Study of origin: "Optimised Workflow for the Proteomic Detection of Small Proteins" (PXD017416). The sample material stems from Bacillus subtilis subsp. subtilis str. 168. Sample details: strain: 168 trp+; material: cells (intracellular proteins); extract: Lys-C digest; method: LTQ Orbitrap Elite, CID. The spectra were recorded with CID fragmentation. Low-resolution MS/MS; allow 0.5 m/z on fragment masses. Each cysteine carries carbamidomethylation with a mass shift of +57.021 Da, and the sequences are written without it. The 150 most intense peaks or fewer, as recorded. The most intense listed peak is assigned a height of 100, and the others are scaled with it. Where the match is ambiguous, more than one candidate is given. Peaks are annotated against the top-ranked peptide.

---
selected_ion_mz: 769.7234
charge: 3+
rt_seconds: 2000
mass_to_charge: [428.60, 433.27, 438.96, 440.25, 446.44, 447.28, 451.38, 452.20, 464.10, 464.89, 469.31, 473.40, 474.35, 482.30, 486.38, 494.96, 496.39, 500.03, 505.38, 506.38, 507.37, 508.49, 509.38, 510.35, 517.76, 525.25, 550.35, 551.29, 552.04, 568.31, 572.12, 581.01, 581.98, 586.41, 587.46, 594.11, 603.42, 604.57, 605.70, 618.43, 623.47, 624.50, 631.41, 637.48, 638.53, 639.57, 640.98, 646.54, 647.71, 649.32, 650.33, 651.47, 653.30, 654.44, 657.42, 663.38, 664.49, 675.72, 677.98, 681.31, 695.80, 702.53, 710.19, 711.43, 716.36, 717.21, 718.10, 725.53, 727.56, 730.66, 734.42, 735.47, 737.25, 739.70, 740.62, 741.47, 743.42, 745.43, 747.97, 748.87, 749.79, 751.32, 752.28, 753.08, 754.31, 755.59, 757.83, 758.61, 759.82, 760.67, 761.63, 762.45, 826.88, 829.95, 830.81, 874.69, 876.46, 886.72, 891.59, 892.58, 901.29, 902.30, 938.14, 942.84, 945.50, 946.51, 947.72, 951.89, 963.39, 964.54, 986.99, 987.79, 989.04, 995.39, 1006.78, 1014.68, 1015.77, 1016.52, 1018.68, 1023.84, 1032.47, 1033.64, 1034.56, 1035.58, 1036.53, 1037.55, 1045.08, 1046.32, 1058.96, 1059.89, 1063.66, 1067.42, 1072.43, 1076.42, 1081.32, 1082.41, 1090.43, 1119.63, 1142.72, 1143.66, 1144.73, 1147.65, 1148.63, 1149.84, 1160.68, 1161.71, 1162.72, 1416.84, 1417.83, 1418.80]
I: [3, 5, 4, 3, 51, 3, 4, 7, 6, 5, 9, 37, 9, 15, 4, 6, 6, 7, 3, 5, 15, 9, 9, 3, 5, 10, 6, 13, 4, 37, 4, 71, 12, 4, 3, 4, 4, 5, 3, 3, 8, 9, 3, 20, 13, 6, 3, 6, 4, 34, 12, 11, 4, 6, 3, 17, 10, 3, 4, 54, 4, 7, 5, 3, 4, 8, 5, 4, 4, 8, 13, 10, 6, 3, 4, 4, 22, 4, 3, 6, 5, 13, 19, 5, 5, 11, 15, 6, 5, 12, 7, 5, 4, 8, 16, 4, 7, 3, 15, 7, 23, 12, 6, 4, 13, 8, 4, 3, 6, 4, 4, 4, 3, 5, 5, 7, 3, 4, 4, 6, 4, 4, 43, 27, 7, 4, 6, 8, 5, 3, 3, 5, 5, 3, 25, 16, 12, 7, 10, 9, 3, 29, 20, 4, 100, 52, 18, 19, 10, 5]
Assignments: 433.27 is b3, 446.44 is y8(2+), 482.30 is b8(2+), 507.37 is y5, 581.01 is y11(2+), 637.48 is y12(2+), 649.32 is b5, 650.33 is b5 iso1, 734.42 is a6, 745.43 is b6-NH3, 876.46 is b7, 891.59 is y8, 892.58 is y8 iso1, 901.29 is b16(2+), 945.50 is b8-H2O, 1016.52 is b9-H2O, 1034.56 is b9, 1035.58 is b9 iso1, 1063.66 is y10, 1081.32 is b20(2+), 1147.65 is b10, 1148.63 is b10 iso1, 1160.68 is y11, 1161.71 is y11 iso1, 1416.84 is b13, 1417.83 is b13 iso1
Likeliest peptide: RFETDLNSAIPGDIRDTSTAK
How sure: very strong
Chemical formula: C97H159N29O36
Error: -0.8 ppm
Explained intensity: 42%
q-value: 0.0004
Organism: Bacillus subtilis
Precursor neutral mass: 2306.148 Da
Stretches of unproven order: R1-E3, T4-D5, L6-N7, G12-D13, I14-D16, T17-A20